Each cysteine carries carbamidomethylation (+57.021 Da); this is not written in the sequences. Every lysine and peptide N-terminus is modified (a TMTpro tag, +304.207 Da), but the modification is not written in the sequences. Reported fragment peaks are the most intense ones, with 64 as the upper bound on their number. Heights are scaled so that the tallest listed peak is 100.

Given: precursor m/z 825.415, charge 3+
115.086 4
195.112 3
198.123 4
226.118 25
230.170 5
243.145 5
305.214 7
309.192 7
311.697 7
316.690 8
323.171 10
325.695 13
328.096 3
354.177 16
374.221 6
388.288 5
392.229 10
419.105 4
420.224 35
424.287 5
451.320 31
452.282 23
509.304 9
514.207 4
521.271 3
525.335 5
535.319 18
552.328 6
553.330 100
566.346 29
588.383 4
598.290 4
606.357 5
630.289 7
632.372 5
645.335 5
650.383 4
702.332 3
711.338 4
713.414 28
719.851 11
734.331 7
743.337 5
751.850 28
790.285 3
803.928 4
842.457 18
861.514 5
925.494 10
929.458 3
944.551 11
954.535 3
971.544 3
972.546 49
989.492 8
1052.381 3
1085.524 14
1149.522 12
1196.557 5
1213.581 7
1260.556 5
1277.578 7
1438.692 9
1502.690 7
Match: FTPPPQPQQCM(ox)EFDK
Match confidence: near certain, 99%
Also possible: none found
Mods: oxidation on M11
Calculated monoisotopic mass: 2473.2267 Da
Matched intensity: 80%
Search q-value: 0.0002
Source protein: Inactive tyrosine-protein kinase 7 (PTK7, Q13308)
Residues: 504-518
Neutral mass: 2473.223 Da
Order not shown by the fragments: P4-Q6, P7-Q8
Identified fragments: 195.112 int. PP, 198.123 int. PQ-CO, 226.118 int. PQ, 305.214 cleaved tag, 323.171 int. PPQ, 354.177 int. QPQ, 420.224 int. PPPQ, 424.287 a1+, 451.320 y1+, 452.282 b1+, 514.207 int. PQQC, 525.335 a2+, 535.319 b2-H2O+, 553.330 b2+, 566.346 y2+, 630.289 y7-H2O++, 632.372 b3-H2O+, 645.335 int. PPPQPQ, 650.383 b3+, 713.414 y3+, 719.851 y9-CH4SO++, 743.337 y9-NH3++, 751.850 y9++, 790.285 int. PQQCM(ox)E, 842.457 y4+, 925.494 y5-CH4SO+, 944.551 a6+, 954.535 b6-H2O+, 972.546 b6+, 989.492 y5+, 1085.524 y6-CH4SO+, 1149.522 y6+, 1213.581 y7-CH4SO+, 1260.556 y7-NH3+, 1277.578 y7+, 1438.692 y9-CH4SO+, 1502.690 y9+

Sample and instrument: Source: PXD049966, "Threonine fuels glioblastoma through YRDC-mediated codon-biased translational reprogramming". Species of origin: Homo sapiens. Sample conditions: strain: GSC456; material: glioblastoma stem cells; health: glioblastoma; fraction: 04. Protease: trypsin. Recorded with HCD fragmentation (instrument: Orbitrap Fusion Lumos).